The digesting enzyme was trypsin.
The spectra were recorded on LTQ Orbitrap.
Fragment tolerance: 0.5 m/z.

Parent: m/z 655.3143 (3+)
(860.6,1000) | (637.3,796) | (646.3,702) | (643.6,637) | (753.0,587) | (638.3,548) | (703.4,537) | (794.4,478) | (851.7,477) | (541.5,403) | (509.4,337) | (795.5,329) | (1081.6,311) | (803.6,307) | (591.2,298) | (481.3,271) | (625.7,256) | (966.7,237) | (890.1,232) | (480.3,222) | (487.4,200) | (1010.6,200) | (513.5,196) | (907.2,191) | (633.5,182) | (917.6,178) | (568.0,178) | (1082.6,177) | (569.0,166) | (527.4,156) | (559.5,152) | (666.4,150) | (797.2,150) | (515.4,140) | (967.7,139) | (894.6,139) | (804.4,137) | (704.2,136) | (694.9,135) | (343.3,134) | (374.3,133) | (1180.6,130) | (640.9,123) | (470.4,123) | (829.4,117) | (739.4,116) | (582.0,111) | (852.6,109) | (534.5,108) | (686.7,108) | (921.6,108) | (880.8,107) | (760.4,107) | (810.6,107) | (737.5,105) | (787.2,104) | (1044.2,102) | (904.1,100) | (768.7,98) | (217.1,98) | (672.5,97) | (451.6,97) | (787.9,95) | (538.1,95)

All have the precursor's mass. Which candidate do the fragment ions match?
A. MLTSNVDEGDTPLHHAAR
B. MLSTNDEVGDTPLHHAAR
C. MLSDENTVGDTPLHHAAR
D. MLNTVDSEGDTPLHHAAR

D

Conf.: 99%
Annotation: y16++ = 860.6; y12++ = 646.3; y14++ = 753.0; y13++ = 703.4; y9++ = 509.4; y15++ = 803.6; y5 = 591.2; a2 = 217.1; y10++ = 538.1